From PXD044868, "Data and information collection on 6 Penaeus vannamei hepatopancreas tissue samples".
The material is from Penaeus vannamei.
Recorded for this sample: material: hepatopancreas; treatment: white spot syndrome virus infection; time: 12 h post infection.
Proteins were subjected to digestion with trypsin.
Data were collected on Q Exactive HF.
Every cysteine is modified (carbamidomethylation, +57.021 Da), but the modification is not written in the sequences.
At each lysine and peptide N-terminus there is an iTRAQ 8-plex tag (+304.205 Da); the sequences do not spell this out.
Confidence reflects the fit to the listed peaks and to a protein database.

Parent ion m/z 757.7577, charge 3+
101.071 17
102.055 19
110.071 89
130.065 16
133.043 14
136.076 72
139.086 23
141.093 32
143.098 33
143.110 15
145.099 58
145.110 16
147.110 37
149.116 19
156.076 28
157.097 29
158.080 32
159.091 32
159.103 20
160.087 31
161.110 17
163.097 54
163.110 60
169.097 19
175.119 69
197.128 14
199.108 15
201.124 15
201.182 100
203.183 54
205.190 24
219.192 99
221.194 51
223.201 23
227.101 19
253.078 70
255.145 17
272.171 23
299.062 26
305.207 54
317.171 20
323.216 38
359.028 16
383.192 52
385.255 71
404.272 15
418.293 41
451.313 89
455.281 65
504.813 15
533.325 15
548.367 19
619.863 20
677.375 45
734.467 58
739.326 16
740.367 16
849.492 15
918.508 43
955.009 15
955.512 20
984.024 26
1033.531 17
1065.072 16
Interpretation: GKDVTEN[Deamidated]SIFADLPR
Reliability: 0.98
Modifications: deamidation on N7
Formula: C86[13C]14H163N25[15N]2O32
Monoisotopic mass: 2270.2368 Da
Precursor mass error: +6.4 ppm
Matched intensity: 19%
Backbone bonds with an ion: 8 of 14
Protein match: Cysteine--tRNA ligase, cytoplasmic (C7M84_014394, A0A3R7QHD6)
Residues whose order the peaks leave open: K2-D3, T5-E6, S8-D12
Peak assignments: 175.119 y1 | 272.171 y2 | 385.255 y3 | 918.508 y8 | 1033.531 y9 | 955.512 y14++ | 455.281 b3++ | 504.813 b4++ | 619.863 b6++ | 677.375 b7++ | 255.145 y2-NH3 | 102.055 imm. E